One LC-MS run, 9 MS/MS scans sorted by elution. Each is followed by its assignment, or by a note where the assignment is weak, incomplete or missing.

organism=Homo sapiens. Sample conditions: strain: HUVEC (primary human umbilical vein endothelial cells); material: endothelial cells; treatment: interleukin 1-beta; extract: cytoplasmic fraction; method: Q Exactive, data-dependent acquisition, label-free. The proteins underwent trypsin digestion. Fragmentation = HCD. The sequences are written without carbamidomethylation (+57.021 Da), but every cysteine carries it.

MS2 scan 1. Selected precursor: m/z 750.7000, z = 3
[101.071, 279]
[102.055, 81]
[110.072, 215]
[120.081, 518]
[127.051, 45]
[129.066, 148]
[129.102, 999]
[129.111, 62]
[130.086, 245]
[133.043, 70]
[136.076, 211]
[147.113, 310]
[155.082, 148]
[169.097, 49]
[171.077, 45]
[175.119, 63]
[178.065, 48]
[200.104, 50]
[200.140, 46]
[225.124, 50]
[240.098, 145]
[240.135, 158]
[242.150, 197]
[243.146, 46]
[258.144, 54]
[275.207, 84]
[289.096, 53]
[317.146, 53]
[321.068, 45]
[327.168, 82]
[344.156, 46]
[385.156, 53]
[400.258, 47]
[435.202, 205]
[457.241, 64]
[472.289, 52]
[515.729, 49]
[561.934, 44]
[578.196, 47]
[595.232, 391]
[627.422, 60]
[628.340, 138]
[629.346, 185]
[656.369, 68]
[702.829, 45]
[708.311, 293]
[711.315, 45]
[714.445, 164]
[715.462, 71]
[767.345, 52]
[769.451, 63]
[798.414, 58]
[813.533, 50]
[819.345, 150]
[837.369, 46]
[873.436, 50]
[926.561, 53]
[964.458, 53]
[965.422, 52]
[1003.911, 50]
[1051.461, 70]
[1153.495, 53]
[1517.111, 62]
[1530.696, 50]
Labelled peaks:
m/z 101.07: immonium Q
m/z 102.06: immonium E
m/z 129.10: y1-H2O+
m/z 130.09: y1-NH3+
m/z 133.04: immonium C(cam)
m/z 147.11: y1+
m/z 200.14: b2+
m/z 258.14: y2-NH3+
m/z 317.15: TSQ internal
m/z 435.20: y3+
m/z 457.24: NKDV internal
m/z 578.20: y4-NH3+
m/z 595.23: y4+
m/z 656.37: b6+
m/z 708.31: y5+
m/z 769.45: b7+
m/z 837.37: y6+
m/z 965.42: y7+
m/z 1153.50: y9+
Rank 1: AKNKDVLQAETSQQ[Deamidated]LCCQK (tentative) / AKNKDVLQAETSQ[Deamidated]QLCCQK (doubtful)
Organism: Homo sapiens

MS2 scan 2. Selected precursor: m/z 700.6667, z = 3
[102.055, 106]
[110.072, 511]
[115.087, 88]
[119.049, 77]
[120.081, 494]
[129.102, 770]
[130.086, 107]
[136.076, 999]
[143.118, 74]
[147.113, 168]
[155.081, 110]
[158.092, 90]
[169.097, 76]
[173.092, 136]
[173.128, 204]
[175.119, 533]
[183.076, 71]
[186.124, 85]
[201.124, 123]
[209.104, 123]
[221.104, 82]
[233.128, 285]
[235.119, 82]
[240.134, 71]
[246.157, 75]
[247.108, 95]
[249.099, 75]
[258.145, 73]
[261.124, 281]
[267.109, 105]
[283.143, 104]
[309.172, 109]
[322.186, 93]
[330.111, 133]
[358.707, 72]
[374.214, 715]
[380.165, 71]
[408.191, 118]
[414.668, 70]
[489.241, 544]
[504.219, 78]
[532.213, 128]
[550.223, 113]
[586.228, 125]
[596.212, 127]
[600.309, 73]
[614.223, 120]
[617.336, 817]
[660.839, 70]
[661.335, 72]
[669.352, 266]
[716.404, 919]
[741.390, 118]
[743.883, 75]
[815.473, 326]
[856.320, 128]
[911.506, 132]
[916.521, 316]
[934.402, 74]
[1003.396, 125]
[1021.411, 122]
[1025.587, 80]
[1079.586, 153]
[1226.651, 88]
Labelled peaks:
m/z 102.06: a1+
m/z 110.07: immonium H
m/z 120.08: immonium F
m/z 136.08: immonium Y
m/z 158.09: y1-NH3+
m/z 173.09: a2+
m/z 173.13: TV-CO internal
m/z 175.12: y1+
m/z 183.08: b2-H2O+
m/z 201.12: TV internal
m/z 233.13: PY-CO internal
m/z 235.12: HP internal
m/z 246.16: y2+
m/z 249.10: EH-H2O internal
m/z 261.12: PY internal
m/z 267.11: EH internal
m/z 309.17: y5++
m/z 330.11: b3-H2O+
m/z 358.71: y6++
m/z 374.21: y3+
m/z 408.19: PYF internal
m/z 489.24: y4+
m/z 550.22: b5-CH4SO+
m/z 586.23: a5+
m/z 596.21: b5-H2O+
m/z 600.31: y5-NH3+
m/z 614.22: b5+
m/z 617.34: y5+
m/z 716.40: y6+
m/z 743.88: y12++
m/z 815.47: y7+
m/z 916.52: y8+
m/z 1003.40: b8-H2O+
m/z 1021.41: b8+
m/z 1079.59: y9+
m/z 1226.65: y10+
Rank 1: EAM[Oxidation]EHPYFYTVVKDQAR (confident)
Calculated mass: 2098.9782 Da

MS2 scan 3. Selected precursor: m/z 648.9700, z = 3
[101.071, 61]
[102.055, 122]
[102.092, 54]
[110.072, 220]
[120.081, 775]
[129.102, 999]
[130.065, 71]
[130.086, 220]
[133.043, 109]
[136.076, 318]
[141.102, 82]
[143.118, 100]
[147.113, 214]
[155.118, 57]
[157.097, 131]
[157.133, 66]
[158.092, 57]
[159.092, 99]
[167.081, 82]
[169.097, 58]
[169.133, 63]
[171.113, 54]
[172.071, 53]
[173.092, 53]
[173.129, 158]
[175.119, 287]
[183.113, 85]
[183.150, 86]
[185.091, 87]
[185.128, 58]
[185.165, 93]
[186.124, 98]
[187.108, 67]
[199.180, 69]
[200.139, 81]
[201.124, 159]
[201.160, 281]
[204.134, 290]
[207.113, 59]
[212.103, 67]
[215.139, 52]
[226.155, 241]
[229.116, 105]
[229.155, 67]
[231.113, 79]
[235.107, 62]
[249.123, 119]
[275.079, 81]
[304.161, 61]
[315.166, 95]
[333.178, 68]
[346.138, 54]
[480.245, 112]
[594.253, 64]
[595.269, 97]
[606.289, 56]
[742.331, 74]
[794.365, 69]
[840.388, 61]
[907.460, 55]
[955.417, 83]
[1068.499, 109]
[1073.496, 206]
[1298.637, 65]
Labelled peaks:
m/z 102.06: immonium E
m/z 120.08: immonium F
m/z 129.10: a2+
m/z 130.09: y1-NH3+
m/z 133.04: immonium C(cam)
m/z 147.11: y1+
m/z 157.10: b2+
m/z 167.08: PS-H2O internal
m/z 172.07: GN internal
m/z 185.09: PS internal
m/z 186.12: y2-H2O+
m/z 187.11: y2-NH3+
m/z 204.13: y2+
m/z 207.11: SF-CO internal
m/z 226.16: PK internal
m/z 235.11: SF internal
m/z 275.08: NC internal
m/z 315.17: y3-H2O+
m/z 333.18: y3+
m/z 480.25: y4+
m/z 594.25: PSFFD internal
m/z 595.27: y5+
m/z 742.33: y6+
m/z 1073.50: y9+
m/z 1298.64: y11+
Rank 1: VGNCNTPKPSFFDFEGK at M+1 (fairly confident)
Calculated mass: 1942.8883 Da | Organism: Homo sapiens

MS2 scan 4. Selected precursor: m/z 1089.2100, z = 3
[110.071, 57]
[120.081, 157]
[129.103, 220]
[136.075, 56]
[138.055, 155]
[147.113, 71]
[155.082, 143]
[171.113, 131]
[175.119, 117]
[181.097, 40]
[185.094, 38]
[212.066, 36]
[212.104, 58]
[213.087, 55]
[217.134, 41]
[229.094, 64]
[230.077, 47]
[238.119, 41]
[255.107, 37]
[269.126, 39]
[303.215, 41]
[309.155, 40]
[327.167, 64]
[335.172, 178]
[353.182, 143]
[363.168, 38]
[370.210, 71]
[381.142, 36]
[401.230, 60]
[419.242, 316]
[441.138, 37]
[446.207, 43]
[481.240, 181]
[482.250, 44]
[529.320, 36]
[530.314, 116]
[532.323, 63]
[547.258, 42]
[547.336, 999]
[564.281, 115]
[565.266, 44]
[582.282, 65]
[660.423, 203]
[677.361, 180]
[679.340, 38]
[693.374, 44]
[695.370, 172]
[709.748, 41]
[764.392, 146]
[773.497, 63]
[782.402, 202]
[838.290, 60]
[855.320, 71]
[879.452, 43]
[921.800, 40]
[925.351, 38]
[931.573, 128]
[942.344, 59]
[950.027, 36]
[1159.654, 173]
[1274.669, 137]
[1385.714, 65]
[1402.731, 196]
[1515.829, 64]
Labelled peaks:
m/z 120.08: immonium F
m/z 129.10: y1-H2O+
m/z 147.11: y1+
m/z 155.08: b2+
m/z 185.09: SP internal
m/z 213.09: PN[Deamidated] internal
m/z 217.13: y3-NH3++
m/z 229.09: NN internal
m/z 230.08: ND internal
m/z 303.22: y2+
m/z 309.16: PTQ-H2O internal
m/z 327.17: PTQ internal
m/z 335.17: b4-H2O+
m/z 353.18: b4+
m/z 401.23: PFR internal
m/z 481.24: b5+
m/z 529.32: y4-H2O+
m/z 530.31: y4-NH3+
m/z 547.34: y4+
m/z 564.28: b6-H2O+
m/z 565.27: b6-NH3+
m/z 582.28: b6+
m/z 660.42: y5+
m/z 677.36: b7-H2O+
m/z 693.37: y12-NH3++
m/z 695.37: b7+
m/z 764.39: b8-H2O+
m/z 773.50: y6+
m/z 782.40: b8+
m/z 879.45: b9+
m/z 931.57: y8+
m/z 1159.65: y10+
m/z 1274.67: y11+
m/z 1385.71: y12-NH3+
m/z 1402.73: y12+
m/z 1515.83: y13+
Rank 1: PGPTQTLSPN[Deamidated]GENNNDIIQDNNGTIIPFRK (tentative) / PGPTQTLSPNGENNN[Deamidated]DIIQDNNGTIIPFRK (doubtful) / PGPTQTLSPNGENN[Deamidated]NDIIQDNNGTIIPFRK (doubtful) / PGPTQTLSPNGEN[Deamidated]NNDIIQDNNGTIIPFRK (doubtful)
Organism: Homo sapiens

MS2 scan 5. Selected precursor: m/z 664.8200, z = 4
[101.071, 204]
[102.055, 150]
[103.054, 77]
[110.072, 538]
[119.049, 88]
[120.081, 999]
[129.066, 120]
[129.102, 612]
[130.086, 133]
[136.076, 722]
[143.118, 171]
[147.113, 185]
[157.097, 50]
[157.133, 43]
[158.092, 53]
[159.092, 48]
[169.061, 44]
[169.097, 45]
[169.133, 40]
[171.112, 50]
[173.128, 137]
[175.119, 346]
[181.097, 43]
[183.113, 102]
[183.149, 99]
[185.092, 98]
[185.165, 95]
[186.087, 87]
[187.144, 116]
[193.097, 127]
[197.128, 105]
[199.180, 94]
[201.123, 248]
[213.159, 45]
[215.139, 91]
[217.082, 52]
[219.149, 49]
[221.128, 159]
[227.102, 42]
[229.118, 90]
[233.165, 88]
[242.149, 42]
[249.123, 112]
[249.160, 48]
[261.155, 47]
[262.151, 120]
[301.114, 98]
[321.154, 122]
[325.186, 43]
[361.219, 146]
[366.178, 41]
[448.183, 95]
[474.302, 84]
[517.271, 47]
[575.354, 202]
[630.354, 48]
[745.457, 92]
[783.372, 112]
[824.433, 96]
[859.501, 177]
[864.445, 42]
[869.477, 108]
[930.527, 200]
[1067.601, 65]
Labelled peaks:
m/z 101.07: a2+
m/z 102.06: immonium E
m/z 110.07: immonium H
m/z 120.08: immonium F
m/z 129.07: b2+
m/z 136.08: immonium Y
m/z 143.12: GL-CO internal
m/z 158.09: a3+
m/z 171.11: GL internal
m/z 173.13: IS-CO internal
m/z 175.12: y1+
m/z 183.11: IS-H2O internal
m/z 185.17: LV-CO internal
m/z 186.09: b3+
m/z 187.14: LT-CO internal
m/z 197.13: LT-H2O internal
m/z 201.12: IS internal
m/z 213.16: LV internal
m/z 215.14: LT internal
m/z 217.08: SE internal
m/z 221.13: TF-CO internal
m/z 229.12: DI internal
m/z 249.12: TF internal
m/z 262.15: y2+
m/z 301.11: GQD internal
m/z 361.22: y3+
m/z 448.18: FGQD internal
m/z 474.30: y4+
m/z 575.35: y5+
m/z 745.46: y7+
m/z 859.50: y8+
m/z 1067.60: y10+
Rank 1: GAGYTFGQDISETFN[Deamidated]HANGLTLVSR (tentative) / GAGYTFGQ[Deamidated]DISETFNHANGLTLVSR (tentative)

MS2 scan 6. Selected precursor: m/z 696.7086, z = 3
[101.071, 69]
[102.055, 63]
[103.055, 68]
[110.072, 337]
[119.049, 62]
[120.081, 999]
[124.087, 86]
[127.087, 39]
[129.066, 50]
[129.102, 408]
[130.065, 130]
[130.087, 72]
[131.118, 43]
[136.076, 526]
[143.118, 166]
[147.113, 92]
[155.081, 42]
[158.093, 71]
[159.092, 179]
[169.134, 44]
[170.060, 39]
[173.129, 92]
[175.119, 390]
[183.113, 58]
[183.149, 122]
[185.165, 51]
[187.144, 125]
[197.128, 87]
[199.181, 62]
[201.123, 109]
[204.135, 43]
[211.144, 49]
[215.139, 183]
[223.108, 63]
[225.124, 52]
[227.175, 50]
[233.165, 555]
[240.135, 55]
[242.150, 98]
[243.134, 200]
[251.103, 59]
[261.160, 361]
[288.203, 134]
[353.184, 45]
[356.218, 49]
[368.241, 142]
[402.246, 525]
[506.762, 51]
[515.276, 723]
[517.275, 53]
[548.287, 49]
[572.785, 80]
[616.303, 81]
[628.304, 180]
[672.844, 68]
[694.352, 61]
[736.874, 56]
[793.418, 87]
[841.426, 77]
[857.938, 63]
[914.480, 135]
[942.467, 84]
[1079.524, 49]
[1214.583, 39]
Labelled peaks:
m/z 101.07: immonium Q
m/z 102.06: immonium E
m/z 120.08: immonium F
m/z 129.07: AG internal
m/z 158.09: y1-NH3+
m/z 173.13: IS-CO internal
m/z 175.12: y1+
m/z 183.11: IS-H2O internal
m/z 199.18: LL-CO internal
m/z 201.12: IS internal
m/z 215.14: LE-CO internal
m/z 225.12: LE-H2O internal
m/z 227.18: LL internal
m/z 233.17: a2+
m/z 242.15: LQ internal
m/z 243.13: LE internal
m/z 261.16: b2+
m/z 356.22: LLE internal
m/z 402.25: y4+
m/z 506.76: y9-NH3++
m/z 515.28: y9++
m/z 517.28: y5+
m/z 572.79: y10++
m/z 616.30: y11++
m/z 628.30: y6-H2O+
m/z 672.84: y12++
m/z 736.87: y13++
m/z 793.42: y14++
m/z 857.94: y15++
m/z 914.48: y16++
m/z 1214.58: y11-NH3+
Rank 1: FLLELQISN[Deamidated]NRLEDAGVR (fairly confident)
Calculated mass: 2087.1011 Da | Organism: Homo sapiens

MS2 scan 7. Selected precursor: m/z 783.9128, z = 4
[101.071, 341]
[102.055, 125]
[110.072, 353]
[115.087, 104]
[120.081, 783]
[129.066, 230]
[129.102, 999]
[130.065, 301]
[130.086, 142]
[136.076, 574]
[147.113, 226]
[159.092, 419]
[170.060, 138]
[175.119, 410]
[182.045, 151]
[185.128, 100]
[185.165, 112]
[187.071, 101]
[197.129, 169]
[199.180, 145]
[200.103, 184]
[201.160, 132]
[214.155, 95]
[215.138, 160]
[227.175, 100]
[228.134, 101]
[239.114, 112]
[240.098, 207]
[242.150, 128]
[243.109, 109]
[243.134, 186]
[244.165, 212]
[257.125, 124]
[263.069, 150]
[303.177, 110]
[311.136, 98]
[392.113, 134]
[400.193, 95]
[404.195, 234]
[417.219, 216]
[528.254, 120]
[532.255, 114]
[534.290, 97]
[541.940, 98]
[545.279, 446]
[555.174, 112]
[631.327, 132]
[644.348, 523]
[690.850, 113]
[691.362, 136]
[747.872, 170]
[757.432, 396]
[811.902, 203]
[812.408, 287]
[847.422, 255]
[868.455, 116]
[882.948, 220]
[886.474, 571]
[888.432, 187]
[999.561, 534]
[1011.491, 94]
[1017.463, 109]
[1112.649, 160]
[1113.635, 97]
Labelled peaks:
m/z 101.07: immonium Q
m/z 102.06: immonium E
m/z 136.08: immonium Y
m/z 175.12: y1+
m/z 303.18: y2+
m/z 400.19: y3-NH3+
m/z 417.22: y3+
m/z 528.25: y4-NH3+
m/z 534.29: b4+
m/z 545.28: y4+
m/z 644.35: y5+
m/z 690.85: b11++
m/z 747.87: b12++
m/z 757.43: y6+
m/z 811.90: b13++
m/z 812.41: b13++ isotope
m/z 847.42: b14++
m/z 868.46: y7-H2O+
m/z 882.95: b15++
m/z 886.47: y7+
m/z 999.56: y8+
m/z 1112.65: y9+
Rank 1: KIYEPPRYM[Oxidation]SVNQAAQQLLEIVQNQR (confident)
Calculated mass: 3131.6186 Da | Organism: Homo sapiens

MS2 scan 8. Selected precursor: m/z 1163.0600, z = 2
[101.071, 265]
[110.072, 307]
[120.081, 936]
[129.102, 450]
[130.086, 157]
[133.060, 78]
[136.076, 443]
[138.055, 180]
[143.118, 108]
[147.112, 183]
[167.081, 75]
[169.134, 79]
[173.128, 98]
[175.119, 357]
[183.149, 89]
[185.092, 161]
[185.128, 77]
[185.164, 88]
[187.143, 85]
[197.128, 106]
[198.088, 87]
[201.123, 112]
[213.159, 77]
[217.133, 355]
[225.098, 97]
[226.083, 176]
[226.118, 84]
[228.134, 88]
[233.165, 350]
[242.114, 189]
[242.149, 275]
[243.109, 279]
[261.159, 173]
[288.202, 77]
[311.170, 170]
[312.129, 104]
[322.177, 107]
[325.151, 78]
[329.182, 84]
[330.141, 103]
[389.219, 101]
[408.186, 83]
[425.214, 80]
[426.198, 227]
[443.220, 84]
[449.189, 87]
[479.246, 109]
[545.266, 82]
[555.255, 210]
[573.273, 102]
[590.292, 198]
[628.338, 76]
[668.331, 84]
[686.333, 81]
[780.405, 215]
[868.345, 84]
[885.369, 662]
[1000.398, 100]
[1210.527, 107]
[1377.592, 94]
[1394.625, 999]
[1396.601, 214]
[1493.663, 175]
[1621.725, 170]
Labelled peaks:
m/z 101.07: immonium Q
m/z 120.08: immonium F
m/z 136.08: immonium Y
m/z 167.08: PS-H2O internal
m/z 169.13: VP-CO internal
m/z 173.13: SL-CO internal
m/z 175.12: y1+
m/z 185.09: PS internal
m/z 197.13: VP internal
m/z 201.12: SL internal
m/z 228.13: GAV internal
m/z 233.17: a2+
m/z 242.15: LQ internal
m/z 243.11: QN internal
m/z 261.16: b2+
m/z 312.13: QNS-H2O internal
m/z 329.18: SLGA internal
m/z 330.14: QNS internal
m/z 389.22: b3+
m/z 443.22: LQNS internal
m/z 449.19: y3+
m/z 573.27: b5-NH3+
m/z 590.29: b5+
m/z 868.35: y6-NH3+
m/z 885.37: y6+
m/z 1000.40: y7+
m/z 1210.53: y9+
m/z 1377.59: y11-NH3+
m/z 1394.63: y11+
m/z 1493.66: y12+
m/z 1621.73: y14+
Rank 1: FLQNSLGAVPSPIDCYLCNR at M+1 (fairly confident)
Calculated mass: 2323.1089 Da | Organism: Homo sapiens

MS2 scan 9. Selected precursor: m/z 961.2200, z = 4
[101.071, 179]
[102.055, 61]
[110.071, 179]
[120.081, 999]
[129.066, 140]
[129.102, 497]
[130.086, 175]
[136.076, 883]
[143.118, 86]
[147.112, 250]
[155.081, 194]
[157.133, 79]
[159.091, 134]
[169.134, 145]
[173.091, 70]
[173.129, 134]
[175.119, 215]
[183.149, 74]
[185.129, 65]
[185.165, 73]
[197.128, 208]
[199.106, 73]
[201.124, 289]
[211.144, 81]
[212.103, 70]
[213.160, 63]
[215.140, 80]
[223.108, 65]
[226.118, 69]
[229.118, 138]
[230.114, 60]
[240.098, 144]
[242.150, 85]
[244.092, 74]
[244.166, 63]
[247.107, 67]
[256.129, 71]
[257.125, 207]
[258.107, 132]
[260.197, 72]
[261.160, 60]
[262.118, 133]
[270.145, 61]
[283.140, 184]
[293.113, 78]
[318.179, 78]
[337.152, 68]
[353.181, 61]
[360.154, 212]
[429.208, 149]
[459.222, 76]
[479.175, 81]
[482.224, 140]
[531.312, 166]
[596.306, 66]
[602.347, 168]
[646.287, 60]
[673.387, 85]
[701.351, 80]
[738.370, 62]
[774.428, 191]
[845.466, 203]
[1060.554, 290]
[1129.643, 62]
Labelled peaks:
m/z 101.07: immonium Q
m/z 120.08: immonium F
m/z 129.07: AG internal
m/z 129.10: y1-H2O+
m/z 130.09: y1-NH3+
m/z 136.08: immonium Y
m/z 147.11: y1+
m/z 155.08: b2-H2O+
m/z 173.09: b2+
m/z 173.13: IS-CO internal
m/z 185.17: VI-CO internal
m/z 197.13: TI-H2O internal
m/z 201.12: IS internal
m/z 212.10: TQ-H2O internal
m/z 213.16: VI internal
m/z 215.14: TI internal
m/z 226.12: QP internal
m/z 230.11: TQ internal
m/z 244.09: AGD internal
m/z 257.13: QQ internal
m/z 260.20: y2+
m/z 261.16: LF internal
m/z 262.12: FN internal
m/z 283.14: b3-H2O+
m/z 318.18: GLF internal
m/z 360.15: PFD internal
m/z 429.21: b4+
m/z 459.22: PFDV internal
m/z 531.31: y5+
m/z 602.35: y6+
m/z 673.39: y7+
m/z 774.43: y8+
m/z 845.47: y9+
m/z 1060.55: y11+
Rank 1: ATQQPFDVSAFNASYSDSGLFGIYTISQATAAGDVIK at M+1 (leaning) / ATQQPFDVSAFN[Deamidated]ASYSDSGLFGIYTISQATAAGDVIK (doubtful)
Organism: Homo sapiens